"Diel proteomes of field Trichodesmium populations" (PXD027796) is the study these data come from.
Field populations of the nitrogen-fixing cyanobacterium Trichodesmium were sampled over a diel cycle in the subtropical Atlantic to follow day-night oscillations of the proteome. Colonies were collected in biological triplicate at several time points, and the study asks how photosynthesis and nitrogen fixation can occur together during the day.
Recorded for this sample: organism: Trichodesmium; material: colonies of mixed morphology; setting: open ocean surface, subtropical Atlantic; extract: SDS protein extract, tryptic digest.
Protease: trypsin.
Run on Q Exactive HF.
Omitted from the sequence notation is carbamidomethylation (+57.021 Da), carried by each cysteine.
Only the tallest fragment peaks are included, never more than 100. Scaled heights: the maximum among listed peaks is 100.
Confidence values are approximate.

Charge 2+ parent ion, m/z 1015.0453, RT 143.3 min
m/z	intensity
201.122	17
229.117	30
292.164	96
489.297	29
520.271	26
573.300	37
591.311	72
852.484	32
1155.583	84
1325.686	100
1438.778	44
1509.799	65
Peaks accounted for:
  201.122 a2+
  229.117 b2+
  292.164 internal YK
  489.297 y5+
  520.271 b4+
  573.300 b5-H2O+
  591.311 b5+
  852.484 y8+
  1155.583 y11+
  1325.686 y13+
  1438.778 y14+
  1509.799 y15+
Sequences that fit:
1) EVYKALGISTDTYVTGLAK [90%]
Formula: C92H149N21O30; Calculated monoisotopic mass: 2028.0779 Da; Mass error: -0.9 ppm; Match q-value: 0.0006; Stretches of unproven order: E1-V2, Y3-K4, G7-I8, S9-D11, T12-V14, T15-K19